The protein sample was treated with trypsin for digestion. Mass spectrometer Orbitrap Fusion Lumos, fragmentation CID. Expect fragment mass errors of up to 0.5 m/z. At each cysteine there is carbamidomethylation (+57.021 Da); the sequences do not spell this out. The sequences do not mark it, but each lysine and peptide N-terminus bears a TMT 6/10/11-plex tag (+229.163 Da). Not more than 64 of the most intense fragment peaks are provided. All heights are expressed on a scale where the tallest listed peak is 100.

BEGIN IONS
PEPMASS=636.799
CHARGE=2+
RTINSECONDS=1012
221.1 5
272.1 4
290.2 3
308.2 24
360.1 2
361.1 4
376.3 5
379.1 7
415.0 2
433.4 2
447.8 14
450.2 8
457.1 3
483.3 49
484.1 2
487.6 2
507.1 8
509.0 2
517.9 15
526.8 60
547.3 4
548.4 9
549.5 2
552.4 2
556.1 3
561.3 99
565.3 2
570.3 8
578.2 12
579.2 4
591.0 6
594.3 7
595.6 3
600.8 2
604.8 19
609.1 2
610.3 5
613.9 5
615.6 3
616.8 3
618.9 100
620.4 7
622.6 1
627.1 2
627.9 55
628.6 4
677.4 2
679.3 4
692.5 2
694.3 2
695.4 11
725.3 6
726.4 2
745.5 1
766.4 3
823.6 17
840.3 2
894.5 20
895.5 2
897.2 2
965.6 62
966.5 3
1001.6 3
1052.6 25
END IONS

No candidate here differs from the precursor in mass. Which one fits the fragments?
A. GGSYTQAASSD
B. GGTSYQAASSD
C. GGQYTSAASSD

The answer is A. Matched b and y ions: 12 for A, 10 for B and 8 for C.

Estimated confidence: very high
Peak annotations: 221.1 y2, 290.2 y3-H2O, 308.2 y3, 361.1 y4-H2O, 379.1 y4, 450.2 y5, 561.3 y6-NH3, 578.2 y6, 579.2 y6+i, 594.3 b4, 627.9 precursor-H2O²⁺, 677.4 b5-H2O, 679.3 y7, 695.4 b5, 823.6 b6, 894.5 b7, 895.5 b7+i, 965.6 b8, 966.5 b8+i, 1052.6 b9